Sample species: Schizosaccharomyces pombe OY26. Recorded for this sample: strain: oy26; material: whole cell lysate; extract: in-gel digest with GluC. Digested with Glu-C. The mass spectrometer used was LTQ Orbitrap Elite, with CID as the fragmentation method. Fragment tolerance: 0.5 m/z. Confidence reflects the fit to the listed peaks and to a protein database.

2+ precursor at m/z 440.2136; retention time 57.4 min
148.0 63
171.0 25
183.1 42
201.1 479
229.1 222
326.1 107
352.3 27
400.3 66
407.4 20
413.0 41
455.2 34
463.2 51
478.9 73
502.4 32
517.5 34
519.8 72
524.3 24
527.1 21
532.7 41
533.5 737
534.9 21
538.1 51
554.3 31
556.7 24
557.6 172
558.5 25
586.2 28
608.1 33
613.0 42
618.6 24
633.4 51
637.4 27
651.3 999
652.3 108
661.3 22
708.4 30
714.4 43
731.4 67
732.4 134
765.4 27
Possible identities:
1. DLPHPTAE 0.99
Cleavages seen: 5 of 7
Protein: Meiotically up-regulated protein C8C9.04 (SPAC8C9.04, O14273)
Position in protein: 367-374
Protein's organism: Schizosaccharomyces pombe
Annotated peaks:
| m/z | ion |
|---|---|
| 651.3 | y6 |
| 201.1 | a2 |
| 229.1 | b2 |
| 732.4 | b7 |
| 652.3 | y6+i |
| 326.1 | b3 |
| 148.0 | y1 |
| 463.2 | b4 |
| 714.4 | b7-H2O |
| 554.3 | y5 |
| 661.3 | b6 |